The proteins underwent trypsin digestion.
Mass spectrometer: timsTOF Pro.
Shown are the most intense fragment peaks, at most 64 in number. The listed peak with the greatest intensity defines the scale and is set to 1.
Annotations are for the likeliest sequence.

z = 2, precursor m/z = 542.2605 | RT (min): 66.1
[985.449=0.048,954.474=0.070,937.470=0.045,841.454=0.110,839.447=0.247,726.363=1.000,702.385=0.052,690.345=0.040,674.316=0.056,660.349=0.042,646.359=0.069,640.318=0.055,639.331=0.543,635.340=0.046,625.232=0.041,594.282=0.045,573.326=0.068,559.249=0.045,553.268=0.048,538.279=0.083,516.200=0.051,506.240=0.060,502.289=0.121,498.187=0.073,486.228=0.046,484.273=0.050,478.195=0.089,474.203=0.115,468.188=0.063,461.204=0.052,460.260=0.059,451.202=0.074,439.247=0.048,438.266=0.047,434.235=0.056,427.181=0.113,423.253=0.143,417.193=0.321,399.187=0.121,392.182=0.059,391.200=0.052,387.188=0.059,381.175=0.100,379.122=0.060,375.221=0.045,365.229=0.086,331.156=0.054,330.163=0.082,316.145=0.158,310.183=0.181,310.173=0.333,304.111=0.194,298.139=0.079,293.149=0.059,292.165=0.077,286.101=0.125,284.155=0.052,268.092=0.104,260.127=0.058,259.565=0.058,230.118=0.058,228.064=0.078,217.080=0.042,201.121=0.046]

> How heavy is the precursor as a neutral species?
The calculation (m/z − 1.00728) × 2 returns 1082.506 Da.

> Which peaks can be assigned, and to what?
y2 +YK at 310.173 | y3 +I at 423.253 | y4 +D at 538.279 | y5 +T at 639.331 | y6 +S at 726.363 | y7 +L at 839.447 | y8 +D at 954.474 | y2-H2O at 292.165 | y2-NH3 at 293.149 | b4-H2O at 427.181 | a2 at 217.080 | a3 at 330.163 | internal LS at 201.121 | internal STD-H2O at 286.101 | internal STD at 304.111 | internal DIY at 392.182 | internal DLST at 417.193

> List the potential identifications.
EDLSTDIYK [high]